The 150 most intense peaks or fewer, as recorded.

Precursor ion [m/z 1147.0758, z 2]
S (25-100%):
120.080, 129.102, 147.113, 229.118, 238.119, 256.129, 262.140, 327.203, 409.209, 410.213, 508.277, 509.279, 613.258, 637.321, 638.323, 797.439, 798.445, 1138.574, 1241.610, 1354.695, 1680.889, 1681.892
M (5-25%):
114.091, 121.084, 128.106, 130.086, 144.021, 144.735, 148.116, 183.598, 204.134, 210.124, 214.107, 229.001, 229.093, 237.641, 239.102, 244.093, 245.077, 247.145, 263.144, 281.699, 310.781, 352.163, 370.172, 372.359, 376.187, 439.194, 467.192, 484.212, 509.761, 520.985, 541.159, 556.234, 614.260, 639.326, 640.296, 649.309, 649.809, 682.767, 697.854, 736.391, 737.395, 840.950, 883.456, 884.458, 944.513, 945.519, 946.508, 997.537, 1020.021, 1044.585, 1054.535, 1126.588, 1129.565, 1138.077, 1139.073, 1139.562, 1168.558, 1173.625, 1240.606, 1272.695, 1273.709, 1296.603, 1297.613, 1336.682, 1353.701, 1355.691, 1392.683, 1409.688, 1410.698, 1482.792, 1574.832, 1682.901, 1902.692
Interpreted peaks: y1 = 147.11, y2 = 262.14, y3 = 409.21, y4 = 508.28, y5 = 637.32, y6 = 736.39, y7 = 883.46, y10 = 1240.61, y11 = 1353.70, b10 = 1168.56, b11++ = 649.31, b12 = 1410.70, y1-H2O = 129.10, y1-NH3 = 130.09, y11-NH3 = 1336.68, b11-H2O++ = 640.30, b12-H2O = 1392.68, parent-H2O++ = 1138.08, parent-NH3++ = 1138.57, internal-PTK = 327.20, internal-FVE = 376.19, imm. F = 120.08, imm. F isotope = 121.08, y1 isotope = 148.12, y2 isotope = 263.14, y3 isotope = 410.21, y4 isotope = 509.28, y5 isotope = 638.32, y5 2nd isotope = 639.33, b11++ isotope = 649.81, y6 isotope = 737.40, y7 isotope = 884.46, parent-NH3++ isotope = 1139.07
First choice: [+43.0058]-VNNNEPTKLDELFVEVFDK (likely, 80%)
Measured neutral mass: 2292.137 Da

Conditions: Sample source (organism): Prevotella intermedia ATCC 25611 = DSM 20706. Conditions of this sample: strain: ATCC 25611. Proteins were digested with trypsin. Instrument = Orbitrap Fusion Lumos.